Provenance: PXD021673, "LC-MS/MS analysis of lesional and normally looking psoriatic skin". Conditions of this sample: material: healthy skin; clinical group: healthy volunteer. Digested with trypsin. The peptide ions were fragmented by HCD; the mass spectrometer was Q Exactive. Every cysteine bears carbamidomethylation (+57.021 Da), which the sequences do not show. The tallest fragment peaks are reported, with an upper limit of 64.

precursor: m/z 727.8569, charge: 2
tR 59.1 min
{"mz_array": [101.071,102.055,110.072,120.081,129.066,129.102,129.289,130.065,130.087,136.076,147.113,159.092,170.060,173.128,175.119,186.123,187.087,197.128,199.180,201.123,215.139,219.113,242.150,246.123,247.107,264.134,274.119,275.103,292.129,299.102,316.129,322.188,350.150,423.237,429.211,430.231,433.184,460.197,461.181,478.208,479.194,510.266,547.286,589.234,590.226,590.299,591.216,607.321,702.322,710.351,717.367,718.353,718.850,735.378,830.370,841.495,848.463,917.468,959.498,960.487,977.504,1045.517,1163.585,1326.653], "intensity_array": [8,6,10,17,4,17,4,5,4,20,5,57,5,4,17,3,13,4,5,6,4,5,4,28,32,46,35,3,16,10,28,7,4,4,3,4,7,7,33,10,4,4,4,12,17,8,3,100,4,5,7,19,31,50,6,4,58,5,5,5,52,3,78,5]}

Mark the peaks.
* 101.07 = a1
* 102.06 = E immonium
* 120.08 = F immonium
* 136.08 = Y immonium
* 159.09 = W immonium
* 175.12 = y1
* 242.15 = int IQ
* 264.13 = a2
* 274.12 = b2-18
* 275.10 = b2-17
* 292.13 = b2
* 316.13 = int WE
* 322.19 = y2
* 350.15 = int YW
* 423.24 = y3
* 429.21 = int WEI
* 460.20 = b3-18
* 461.18 = b3-17
* 478.21 = b3
* 479.19 = int YWE
* 510.27 = y4
* 590.23 = b4-17
* 590.30 = y5-17
* 607.32 = y5
* 702.32 = b5-18
* 717.37 = y6-18
* 718.35 = y6-17
* 718.85 = prec-18(2+)
* 735.38 = y6
* 848.46 = y7
* 959.50 = y8-18
* 960.49 = y8-17
* 977.50 = y8
* 1163.59 = y9
* 1326.65 = y10

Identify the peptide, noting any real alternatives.
  QYWEIQPSTFR, probability 0.99

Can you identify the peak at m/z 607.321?
The annotation at m/z 607.321 is y5, which stands for the last 5 residues (PSTFR), charge 1+.

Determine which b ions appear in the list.
b2 and b3.

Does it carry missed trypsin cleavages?
There are none.